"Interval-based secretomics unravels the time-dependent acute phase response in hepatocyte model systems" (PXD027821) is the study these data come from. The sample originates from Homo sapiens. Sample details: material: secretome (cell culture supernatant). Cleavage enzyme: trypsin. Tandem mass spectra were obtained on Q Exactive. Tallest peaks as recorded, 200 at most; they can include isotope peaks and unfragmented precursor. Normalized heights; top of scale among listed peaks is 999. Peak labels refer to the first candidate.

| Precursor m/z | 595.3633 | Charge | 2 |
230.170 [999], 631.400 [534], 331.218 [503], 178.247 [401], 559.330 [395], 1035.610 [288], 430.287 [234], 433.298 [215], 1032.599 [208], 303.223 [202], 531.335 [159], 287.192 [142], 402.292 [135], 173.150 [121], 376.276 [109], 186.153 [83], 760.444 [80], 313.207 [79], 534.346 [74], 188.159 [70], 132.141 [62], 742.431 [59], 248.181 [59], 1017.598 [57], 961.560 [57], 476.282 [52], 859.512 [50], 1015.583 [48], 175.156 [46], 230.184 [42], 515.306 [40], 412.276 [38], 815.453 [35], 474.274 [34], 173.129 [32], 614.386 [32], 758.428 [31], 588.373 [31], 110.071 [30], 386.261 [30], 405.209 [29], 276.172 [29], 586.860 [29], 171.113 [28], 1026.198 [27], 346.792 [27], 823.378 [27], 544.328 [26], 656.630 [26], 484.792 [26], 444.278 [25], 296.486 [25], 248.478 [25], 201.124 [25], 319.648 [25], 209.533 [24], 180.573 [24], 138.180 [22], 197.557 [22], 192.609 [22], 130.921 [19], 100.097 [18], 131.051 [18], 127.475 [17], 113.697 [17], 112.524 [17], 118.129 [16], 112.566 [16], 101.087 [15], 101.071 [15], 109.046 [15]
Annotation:
whole tag 230.170
a1 303.223
b1 331.218
y1 376.276
a2 402.292
b2-H2O 412.276
b2 430.287
y2 433.298
a3 531.335
y3 534.346
b3 559.330
y4 631.400
y5-H2O 742.431
y5 760.444
y6 859.512
What it could be:
* [+229.1629]-TVEPTGK[+229.1629]	99%
Precursor mass error: +0.1 ppm
Matched intensity: 57%
Bond coverage: 6 of 6
Protein match: RNA-binding protein RO60 (RO60, P10155)
Residues: 363-369
Species: Homo sapiens